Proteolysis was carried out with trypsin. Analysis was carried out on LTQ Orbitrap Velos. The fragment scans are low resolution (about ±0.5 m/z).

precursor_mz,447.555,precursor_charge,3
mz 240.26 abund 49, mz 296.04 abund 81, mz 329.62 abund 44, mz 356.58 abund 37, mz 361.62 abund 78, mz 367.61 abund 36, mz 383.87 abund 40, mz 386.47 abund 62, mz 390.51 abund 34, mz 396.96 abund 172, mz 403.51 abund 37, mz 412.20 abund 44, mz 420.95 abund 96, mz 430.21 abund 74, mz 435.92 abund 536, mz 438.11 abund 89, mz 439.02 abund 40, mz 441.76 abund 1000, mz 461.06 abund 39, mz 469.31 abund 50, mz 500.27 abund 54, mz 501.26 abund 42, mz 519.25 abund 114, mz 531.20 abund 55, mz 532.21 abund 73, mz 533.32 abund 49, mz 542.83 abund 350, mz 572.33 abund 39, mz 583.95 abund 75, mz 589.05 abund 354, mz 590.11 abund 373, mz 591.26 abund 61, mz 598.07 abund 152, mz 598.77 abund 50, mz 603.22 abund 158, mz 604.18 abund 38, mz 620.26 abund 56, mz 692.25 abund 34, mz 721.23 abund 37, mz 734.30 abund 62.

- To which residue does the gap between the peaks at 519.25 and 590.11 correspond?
  Taking the difference yields 70.86, in agreement with alanine (A), residue mass 71.04.

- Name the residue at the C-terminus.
  Lysine, symbol K.

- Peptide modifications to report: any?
  No reportable modification.

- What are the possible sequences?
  {"QKYEAMAEKDK": "near certain"}

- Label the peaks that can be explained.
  [(519.25, "y4"), (590.11, "y5 +A"), (296.04, "y5(2+)"), (721.23, "y6 +M"), (396.96, "y7(2+) +A"), (542.83, "y9(2+) +YE"), (620.26, "b5"), (603.22, "b5-NH3"), (598.07, "b10(2+) or y10-H2O(2+)"), (441.76, "prec-H2O(3+)"), (591.26, "y5 iso1"), (604.18, "b5-NH3 iso1")]

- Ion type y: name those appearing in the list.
  y4, y5, y6, y7 and y9.

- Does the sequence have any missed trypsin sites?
  The missed-cleavage count is 2, with no cut after K2 and K9.